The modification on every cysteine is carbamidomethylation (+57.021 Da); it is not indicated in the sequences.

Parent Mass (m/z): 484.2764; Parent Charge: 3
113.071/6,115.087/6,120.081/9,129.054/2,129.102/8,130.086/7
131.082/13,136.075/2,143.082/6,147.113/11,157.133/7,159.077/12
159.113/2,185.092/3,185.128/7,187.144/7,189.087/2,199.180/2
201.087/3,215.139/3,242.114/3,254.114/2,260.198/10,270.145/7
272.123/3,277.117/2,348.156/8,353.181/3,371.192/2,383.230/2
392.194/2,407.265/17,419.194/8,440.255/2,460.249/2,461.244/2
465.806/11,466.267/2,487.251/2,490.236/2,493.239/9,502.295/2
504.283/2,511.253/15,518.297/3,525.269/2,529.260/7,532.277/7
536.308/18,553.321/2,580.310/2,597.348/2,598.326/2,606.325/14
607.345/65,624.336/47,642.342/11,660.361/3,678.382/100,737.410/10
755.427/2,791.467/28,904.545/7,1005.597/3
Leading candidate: GTTSVTLLAAEFLK (prob. 0.99)
Formula: C66H111N15O21
Monoisotopic mass: 1449.8079 Da
Share of listed intensity explained: 70%
Bonds covered: 10 of 13
Species: Homo sapiens
Measured neutral mass: 1449.807 Da
Assignments: 115.087 internal AA-CO; 120.081 immonium F; 129.102 y1-H2O; 130.086 y1-NH3; 131.082 a2; 143.082 internal AA; 147.113 y1; 157.133 internal LA-CO; 159.077 b2; 185.128 internal LA; 187.144 internal TL-CO; 189.087 internal TS; 201.087 internal AE; 215.139 internal TL; 242.114 b3-H2O; 254.114 internal AAE-H2O; 260.198 y2; 272.123 internal AAE; 277.117 internal EF; 348.156 internal AEF; 407.265 y3; 419.194 internal AAEF; 518.297 y4-H2O; 529.260 b6-H2O; 536.308 y4; 607.345 y5; 642.342 b7-H2O; 660.361 b7; 678.382 y6; 755.427 b8-H2O; 791.467 y7; 904.545 y8; 1005.597 y9

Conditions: Sample organism: Homo sapiens. Fragmentation was done with HCD.